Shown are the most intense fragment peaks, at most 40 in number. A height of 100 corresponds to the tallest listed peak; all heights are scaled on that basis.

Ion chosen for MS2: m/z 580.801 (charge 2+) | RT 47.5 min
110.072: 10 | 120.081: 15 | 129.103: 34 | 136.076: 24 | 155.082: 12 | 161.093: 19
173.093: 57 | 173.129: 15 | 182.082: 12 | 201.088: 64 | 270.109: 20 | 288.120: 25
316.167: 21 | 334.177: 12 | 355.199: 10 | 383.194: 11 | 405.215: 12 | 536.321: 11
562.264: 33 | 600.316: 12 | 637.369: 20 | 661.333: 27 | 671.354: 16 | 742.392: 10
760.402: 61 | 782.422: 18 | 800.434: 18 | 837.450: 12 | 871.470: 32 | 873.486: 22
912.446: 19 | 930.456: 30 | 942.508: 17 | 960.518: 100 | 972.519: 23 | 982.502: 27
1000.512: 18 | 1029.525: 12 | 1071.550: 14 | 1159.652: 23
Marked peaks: 110.072 [immonium H], 136.076 [immonium Y], 161.093 [y2], 173.093 [a2], 201.088 [b2], 270.109 [b3-H2O], 288.120 [b3], 383.194 [b4-H2O], 562.264 [y5], 661.333 [y6], 742.392 [y7-H2O], 760.402 [y7], 837.450 [b8], 873.486 [y8], 942.508 [y9-H2O], 960.518 [y9], 972.519 [a9], 982.502 [b9-H2O], 1000.512 [b9], 1071.550 [b10]
Best match: AESIVVHTYAA (confidence 99%)
Formula: C52H81N13O17; Calculated monoisotopic mass: 1159.5873 Da; Cleavages seen: 8 of 10; Precursor neutral mass: 1159.587 Da

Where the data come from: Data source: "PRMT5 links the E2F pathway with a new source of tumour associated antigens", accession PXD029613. The sample comes from Homo sapiens. HLA class I complexes immunoprecipitated with W6/32 antibody, eluted with acetic acid, peptides separated on ProSwift RP-1S into two pooled fractions (even/odd), label-free, Orbitrap Fusion Lumos. Digestion: none; peptides measured without protease treatment. Data were collected on Orbitrap Fusion Lumos.